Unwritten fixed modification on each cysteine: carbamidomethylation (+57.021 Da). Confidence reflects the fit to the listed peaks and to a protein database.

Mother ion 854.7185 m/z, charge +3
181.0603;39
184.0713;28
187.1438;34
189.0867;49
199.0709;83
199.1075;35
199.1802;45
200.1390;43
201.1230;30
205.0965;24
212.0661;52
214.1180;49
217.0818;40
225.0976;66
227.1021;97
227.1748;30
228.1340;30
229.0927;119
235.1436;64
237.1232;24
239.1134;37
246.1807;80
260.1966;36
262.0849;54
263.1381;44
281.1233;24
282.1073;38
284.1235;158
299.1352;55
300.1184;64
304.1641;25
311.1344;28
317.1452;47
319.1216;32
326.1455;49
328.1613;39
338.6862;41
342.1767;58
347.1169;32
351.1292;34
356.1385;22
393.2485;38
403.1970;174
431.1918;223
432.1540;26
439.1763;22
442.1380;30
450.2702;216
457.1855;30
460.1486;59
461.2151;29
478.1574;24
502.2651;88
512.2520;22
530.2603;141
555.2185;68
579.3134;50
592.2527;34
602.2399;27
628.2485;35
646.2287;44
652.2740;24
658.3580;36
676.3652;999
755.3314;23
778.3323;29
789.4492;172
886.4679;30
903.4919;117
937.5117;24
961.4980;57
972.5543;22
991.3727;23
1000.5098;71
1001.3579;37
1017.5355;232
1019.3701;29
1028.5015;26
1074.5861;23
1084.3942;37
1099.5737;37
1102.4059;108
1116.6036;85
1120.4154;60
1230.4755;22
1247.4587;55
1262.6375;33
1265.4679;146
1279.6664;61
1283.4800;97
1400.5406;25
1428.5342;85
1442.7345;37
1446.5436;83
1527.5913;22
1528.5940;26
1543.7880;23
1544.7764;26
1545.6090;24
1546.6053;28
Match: ESTCWMSHTYYVNNLPEGFVK
Estimated confidence: 99%
Mods: only the fixed ones
Formula: C115H164N28O35S2
Calculated mass: 2561.1355 Da
Precursor mass error: -0.7 ppm
Bond coverage: 14 of 20
Protein match: GMP synthase [glutamine-hydrolyzing] (guaA, A3DCD4)
Residues: 124-144
Organism: Acetivibrio thermocellus
Order taken from the database: E1-S2, T3-C4, W5-H8, V20-K21
Assignments: 246.1807 -> y2; 393.2485 -> y3; 450.2702 -> y4; 579.3134 -> y5; 676.3652 -> y6; 338.6862 -> y6++; 789.4492 -> y7; 903.4919 -> y8; 1017.5355 -> y9; 1116.6036 -> y10; 1279.6664 -> y11; 1442.7345 -> y12; 1543.7880 -> y13; 217.0818 -> b2; 478.1574 -> b4; 1019.3701 -> b8; 1120.4154 -> b9; 1283.4800 -> b10; 1446.5436 -> b11; 1545.6090 -> b12; 658.3580 -> y6-H2O; 886.4679 -> y8-NH3; 1000.5098 -> y9-NH3; 1099.5737 -> y10-NH3; 1262.6375 -> y11-NH3; 199.0709 -> b2-H2O; 300.1184 -> b3-H2O; 460.1486 -> b4-H2O; 646.2287 -> b5-H2O; 1001.3579 -> b8-H2O; 1102.4059 -> b9-H2O; 1265.4679 -> b10-H2O; 1428.5342 -> b11-H2O; 1527.5913 -> b12-H2O; 189.0867 -> a2; 991.3727 -> a8; 199.1075 -> PE-CO internal; 200.1390 -> NL-CO internal; 205.0965 -> GF internal; 214.1180 -> VN internal; 225.0976 -> SH internal; 227.1021 -> PE internal; 228.1340 -> NL internal; 229.0927 -> NN internal; 235.1436 -> YV-CO internal; 239.1134 -> HT internal; 262.0849 -> TC internal; 263.1381 -> YV internal; 284.1235 -> PEG internal; 304.1641 -> GFV internal; 319.1216 -> CW-CO internal; 326.1455 -> SHT internal; 328.1613 -> VNN internal; 342.1767 -> NNL internal; 347.1169 -> CW internal; 356.1385 -> MSH internal; 431.1918 -> PEGF internal; 457.1855 -> MSHT internal; 530.2603 -> PEGFV internal; 1528.5940 -> b12-H2O isotope; 1546.6053 -> b12 isotope

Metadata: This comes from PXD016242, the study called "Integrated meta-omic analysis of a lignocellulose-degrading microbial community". A cellulose-degrading, methane-producing microbial consortium (SEM1b) enriched from a biogas reactor was grown on spruce cellulose and sampled over its life cycle at eight time points in triplicate flasks. Metaproteomics, with metatranscriptomics and metabolomics, was used to estimate absolute protein and RNA levels and protein-to-RNA ratios per population over time. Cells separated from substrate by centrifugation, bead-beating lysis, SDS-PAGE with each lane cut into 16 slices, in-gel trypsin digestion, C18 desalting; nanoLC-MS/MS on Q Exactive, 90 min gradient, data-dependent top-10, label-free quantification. Conditions of this sample: organism: SEM1b microbial consortium (Ruminiclostridium thermocellum, Coprothermobacter proteolyticus, Methanothermobacter thermautotrophicus and others); material: cells from culture; medium: spruce cellulose medium; time: 18 h. Proteins were subjected to digestion with trypsin. MS instrument: Q Exactive | fragmentation: HCD.